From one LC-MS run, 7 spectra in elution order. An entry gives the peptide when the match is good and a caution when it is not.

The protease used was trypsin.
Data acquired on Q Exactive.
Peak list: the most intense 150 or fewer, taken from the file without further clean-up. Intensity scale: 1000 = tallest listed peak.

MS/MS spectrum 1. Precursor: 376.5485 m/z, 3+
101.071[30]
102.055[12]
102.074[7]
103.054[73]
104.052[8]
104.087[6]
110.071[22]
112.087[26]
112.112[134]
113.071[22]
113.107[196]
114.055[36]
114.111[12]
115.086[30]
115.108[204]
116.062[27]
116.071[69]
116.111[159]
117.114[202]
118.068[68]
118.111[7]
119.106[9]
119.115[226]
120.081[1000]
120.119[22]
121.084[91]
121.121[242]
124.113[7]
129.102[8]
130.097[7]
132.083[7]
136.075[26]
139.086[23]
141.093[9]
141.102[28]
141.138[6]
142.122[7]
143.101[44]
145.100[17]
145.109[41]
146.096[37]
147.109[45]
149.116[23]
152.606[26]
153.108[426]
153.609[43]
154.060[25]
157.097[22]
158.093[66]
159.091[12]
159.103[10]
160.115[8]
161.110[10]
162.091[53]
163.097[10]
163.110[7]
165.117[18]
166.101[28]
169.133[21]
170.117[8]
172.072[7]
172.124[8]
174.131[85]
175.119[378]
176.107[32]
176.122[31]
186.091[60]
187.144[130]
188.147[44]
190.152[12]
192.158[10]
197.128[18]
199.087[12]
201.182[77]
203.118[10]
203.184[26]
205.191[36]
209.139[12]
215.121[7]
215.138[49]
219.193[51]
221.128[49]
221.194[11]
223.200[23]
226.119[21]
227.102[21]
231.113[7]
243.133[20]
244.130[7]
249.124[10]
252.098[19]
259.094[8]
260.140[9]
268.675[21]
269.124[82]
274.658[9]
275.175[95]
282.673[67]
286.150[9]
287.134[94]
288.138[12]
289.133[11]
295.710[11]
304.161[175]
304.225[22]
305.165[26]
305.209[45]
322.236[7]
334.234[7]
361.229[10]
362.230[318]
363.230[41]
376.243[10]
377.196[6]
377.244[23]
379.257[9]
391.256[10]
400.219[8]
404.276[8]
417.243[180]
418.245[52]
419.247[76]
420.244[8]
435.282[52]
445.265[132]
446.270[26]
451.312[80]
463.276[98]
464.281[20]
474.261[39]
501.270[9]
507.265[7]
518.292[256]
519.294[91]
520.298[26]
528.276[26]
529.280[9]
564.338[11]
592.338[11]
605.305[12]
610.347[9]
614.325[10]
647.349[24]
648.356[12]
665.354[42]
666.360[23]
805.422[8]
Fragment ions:
  102.06 immonium E
  112.09 immonium R-NH3
  113.11 tag reporter
  114.11 tag reporter
  115.11 tag reporter
  116.11 tag reporter
  117.11 tag reporter
  118.11 tag reporter
  119.11 tag reporter
  119.12 tag reporter
  120.12 tag reporter
  121.12 tag reporter
  158.09 y1-NH3
  175.12 y1
  176.12 y1 13C
  187.14 internal TI-CO
  188.15 internal TI-CO 13C
  197.13 internal TI-H2O
  215.14 internal TI
  221.13 internal TF-CO
  231.11 internal TF-H2O
  243.13 internal IE
  249.12 internal TF
  286.15 y2-H2O
  287.13 y2-NH3
  288.14 y2-NH3 13C
  304.16 y2
  305.17 y2 13C
  305.21 intact tag
  334.23 a1
  362.23 b1
  363.23 b1 13C
  400.22 y3-NH3
  417.24 y3
  418.25 y3 13C
  435.28 a2
  445.27 b2-H2O
  446.27 b2-H2O 13C
  463.28 b2
  464.28 b2 13C
  501.27 y4-NH3
  518.29 y4
  519.29 y4 13C
  520.30 y4 13C2
  592.34 b3-H2O
  610.35 b3
  647.35 y5-H2O
  648.36 y5-H2O 13C
  665.35 y5
  666.36 y5 13C
Possible peptides:
- (+304.21)-GTFTIER - fairly confident, 95%
Elemental formula: C43[13C]7H82N13[15N]O15; Error: -4.7 ppm; Bond coverage: 6 of 6; Order not shown by the fragments: none

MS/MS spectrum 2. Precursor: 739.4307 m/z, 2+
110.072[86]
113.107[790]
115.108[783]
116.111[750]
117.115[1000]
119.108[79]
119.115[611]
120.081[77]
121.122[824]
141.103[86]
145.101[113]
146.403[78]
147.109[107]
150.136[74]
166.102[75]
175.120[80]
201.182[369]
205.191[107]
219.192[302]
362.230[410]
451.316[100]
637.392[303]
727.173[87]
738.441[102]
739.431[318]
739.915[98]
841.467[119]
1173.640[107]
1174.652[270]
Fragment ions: nothing assigned
Possible peptides: unidentified

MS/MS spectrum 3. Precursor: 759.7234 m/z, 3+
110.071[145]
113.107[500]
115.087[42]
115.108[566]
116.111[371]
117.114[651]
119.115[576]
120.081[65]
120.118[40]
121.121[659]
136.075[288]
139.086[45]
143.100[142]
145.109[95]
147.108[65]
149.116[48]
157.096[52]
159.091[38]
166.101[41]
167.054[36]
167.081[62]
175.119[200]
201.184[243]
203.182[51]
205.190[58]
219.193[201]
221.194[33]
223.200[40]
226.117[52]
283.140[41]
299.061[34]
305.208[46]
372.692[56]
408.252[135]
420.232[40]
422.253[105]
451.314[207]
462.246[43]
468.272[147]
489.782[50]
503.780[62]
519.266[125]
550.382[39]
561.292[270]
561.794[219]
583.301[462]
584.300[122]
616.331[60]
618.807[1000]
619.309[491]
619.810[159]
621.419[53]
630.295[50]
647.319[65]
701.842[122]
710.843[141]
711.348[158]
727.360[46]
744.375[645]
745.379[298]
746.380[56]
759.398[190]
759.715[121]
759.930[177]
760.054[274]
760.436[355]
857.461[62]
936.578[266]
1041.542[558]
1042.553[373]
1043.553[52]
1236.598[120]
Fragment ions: nothing assigned
Possible peptides: no peptide assigned

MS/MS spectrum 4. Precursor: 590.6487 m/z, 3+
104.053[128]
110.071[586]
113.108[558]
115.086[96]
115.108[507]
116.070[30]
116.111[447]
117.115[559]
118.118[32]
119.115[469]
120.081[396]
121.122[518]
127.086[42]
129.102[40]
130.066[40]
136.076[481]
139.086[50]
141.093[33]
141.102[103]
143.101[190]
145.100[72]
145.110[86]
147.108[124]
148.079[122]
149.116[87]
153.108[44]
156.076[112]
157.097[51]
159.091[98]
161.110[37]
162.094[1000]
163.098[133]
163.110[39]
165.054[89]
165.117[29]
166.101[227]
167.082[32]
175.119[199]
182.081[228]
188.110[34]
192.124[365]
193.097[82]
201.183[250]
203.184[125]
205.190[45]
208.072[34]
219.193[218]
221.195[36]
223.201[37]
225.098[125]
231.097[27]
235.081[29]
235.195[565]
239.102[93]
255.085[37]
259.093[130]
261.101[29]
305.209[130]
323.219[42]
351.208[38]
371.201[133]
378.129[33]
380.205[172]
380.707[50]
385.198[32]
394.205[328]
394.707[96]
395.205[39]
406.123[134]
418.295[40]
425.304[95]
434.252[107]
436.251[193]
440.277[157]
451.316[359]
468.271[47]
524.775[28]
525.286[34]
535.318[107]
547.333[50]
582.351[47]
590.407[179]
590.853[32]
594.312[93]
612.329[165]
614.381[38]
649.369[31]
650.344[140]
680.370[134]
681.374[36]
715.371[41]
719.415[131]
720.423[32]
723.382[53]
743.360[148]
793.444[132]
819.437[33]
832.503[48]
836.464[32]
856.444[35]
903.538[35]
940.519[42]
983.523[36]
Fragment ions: nothing assigned
Possible peptides: no peptide assigned

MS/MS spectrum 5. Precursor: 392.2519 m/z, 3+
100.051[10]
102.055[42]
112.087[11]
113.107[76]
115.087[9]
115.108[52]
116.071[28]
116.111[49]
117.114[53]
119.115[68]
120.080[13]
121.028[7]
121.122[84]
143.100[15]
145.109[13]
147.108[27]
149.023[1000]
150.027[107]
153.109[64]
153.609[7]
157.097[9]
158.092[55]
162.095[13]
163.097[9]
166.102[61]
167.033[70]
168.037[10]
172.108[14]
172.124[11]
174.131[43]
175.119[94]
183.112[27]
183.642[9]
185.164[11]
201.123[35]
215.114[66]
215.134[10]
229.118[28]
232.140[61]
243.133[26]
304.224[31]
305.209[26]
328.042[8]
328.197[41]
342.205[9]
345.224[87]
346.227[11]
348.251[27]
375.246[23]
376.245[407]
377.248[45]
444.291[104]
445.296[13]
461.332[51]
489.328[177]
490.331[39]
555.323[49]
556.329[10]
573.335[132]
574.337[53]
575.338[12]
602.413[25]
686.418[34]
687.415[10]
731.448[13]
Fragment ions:
  102.06 immonium E
  112.09 immonium R-NH3
  113.11 tag reporter
  115.11 tag reporter
  116.11 tag reporter
  117.11 tag reporter
  119.12 tag reporter
  121.12 tag reporter
  158.09 y1-NH3
  175.12 y1
  201.12 internal EV-CO
  215.11 y2-NH3
  229.12 internal EV
  232.14 y2
  243.13 internal LE
  305.21 intact tag
  328.20 y3-NH3
  345.22 y3
  346.23 y3 13C
  348.25 a1
  376.25 b1
  377.25 b1 13C
  444.29 y4
  445.30 y4 13C
  461.33 a2
  489.33 b2
  490.33 b2 13C
  555.32 y5-H2O
  556.33 y5-H2O 13C
  573.34 y5
  574.34 y5 13C
  575.34 y5 13C2
  602.41 b3
  686.42 y6
  687.42 y6 13C
  731.45 b4
Possible peptides:
- (+304.21)-ALLEVLGR - confident, 98%
Elemental formula: C46[13C]7H95N14[15N]O14; Error: -4.2 ppm; Bond coverage: 7 of 7; Order not shown by the fragments: none

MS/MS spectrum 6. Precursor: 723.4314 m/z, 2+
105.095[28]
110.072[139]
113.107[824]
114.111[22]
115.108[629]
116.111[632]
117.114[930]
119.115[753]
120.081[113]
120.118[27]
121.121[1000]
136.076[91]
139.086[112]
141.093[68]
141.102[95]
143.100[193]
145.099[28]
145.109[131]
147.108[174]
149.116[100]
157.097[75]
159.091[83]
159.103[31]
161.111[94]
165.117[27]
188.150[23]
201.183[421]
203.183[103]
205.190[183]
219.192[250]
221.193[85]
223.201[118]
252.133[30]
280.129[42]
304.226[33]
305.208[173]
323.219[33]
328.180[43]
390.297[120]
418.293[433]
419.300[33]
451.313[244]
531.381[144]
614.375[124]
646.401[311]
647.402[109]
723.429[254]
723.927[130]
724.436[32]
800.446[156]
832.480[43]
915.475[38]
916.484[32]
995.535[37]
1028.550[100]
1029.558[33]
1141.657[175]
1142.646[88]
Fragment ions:
  113.11 tag reporter
  114.11 tag reporter
  115.11 tag reporter
  116.11 tag reporter
  117.11 tag reporter
  119.12 tag reporter
  120.12 tag reporter
  121.12 tag reporter
  136.08 immonium Y
  390.30 a1
  418.29 b1
  451.31 y1
  531.38 b2
  614.38 y2
  646.40 b3
  647.40 b3 13C
  723.43 precursor^2+
  723.93 precursor^2+ 13C
  800.45 y4
  832.48 b5
  915.48 y5
  916.48 y5 13C
  995.54 b6
  1028.55 y6
  1029.56 y6 13C
Possible peptides:
- (+304.21)-LIDGEYK(+304.21) - tentative, 50%

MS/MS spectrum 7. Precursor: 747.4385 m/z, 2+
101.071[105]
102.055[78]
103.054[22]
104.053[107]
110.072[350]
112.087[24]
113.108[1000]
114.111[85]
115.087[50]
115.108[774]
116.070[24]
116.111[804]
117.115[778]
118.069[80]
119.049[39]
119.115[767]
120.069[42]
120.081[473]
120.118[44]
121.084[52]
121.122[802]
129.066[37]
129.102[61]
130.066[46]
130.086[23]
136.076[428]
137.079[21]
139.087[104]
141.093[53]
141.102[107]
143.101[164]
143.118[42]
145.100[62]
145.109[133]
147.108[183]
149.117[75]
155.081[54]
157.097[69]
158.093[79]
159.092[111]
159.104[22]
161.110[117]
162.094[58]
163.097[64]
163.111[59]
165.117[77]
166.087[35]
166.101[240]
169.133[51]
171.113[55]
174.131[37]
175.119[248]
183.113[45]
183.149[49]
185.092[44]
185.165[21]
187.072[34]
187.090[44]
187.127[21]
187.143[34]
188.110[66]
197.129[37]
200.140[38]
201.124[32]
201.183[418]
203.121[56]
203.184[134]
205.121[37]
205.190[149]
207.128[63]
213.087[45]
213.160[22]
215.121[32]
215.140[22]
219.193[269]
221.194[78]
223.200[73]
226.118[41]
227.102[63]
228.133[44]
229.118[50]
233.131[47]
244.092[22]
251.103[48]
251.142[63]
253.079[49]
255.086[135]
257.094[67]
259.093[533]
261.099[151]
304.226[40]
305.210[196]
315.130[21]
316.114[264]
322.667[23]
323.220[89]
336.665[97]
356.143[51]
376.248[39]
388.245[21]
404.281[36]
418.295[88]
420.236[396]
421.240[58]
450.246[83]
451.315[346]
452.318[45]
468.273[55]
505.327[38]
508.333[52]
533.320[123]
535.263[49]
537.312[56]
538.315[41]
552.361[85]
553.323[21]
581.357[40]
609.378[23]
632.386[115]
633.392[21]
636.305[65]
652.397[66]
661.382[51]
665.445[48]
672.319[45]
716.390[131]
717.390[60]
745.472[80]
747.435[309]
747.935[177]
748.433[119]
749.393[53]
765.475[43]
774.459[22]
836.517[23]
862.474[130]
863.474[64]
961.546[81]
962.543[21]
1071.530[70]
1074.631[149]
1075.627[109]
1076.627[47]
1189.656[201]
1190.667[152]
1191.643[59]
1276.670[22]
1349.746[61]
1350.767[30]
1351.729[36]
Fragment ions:
  101.07 immonium Q
  102.06 immonium E
  112.09 immonium R-NH3
  113.11 tag reporter
  114.11 tag reporter
  115.11 tag reporter
  116.11 tag reporter
  117.12 tag reporter
  119.12 tag reporter
  120.12 tag reporter
  121.12 tag reporter
  158.09 y1-NH3
  175.12 y1
  305.21 intact tag
  420.24 b1
  421.24 b1 13C
  450.25 y3
  505.33 a2
  533.32 b2
  632.39 b3
  633.39 b3 13C
  636.31 y5
  745.47 b4
  747.44 precursor^2+
  747.94 precursor^2+ 13C
  748.43 precursor^2+ 13C2
  749.39 y6
  862.47 y7
  863.47 y7 13C
  961.55 y8
  962.54 y8 13C
  1074.63 y9
  1075.63 y9 13C
  1076.63 y9 13C2
Possible peptides:
- (+304.21)-DLVLLGEQFR - leaning, 80%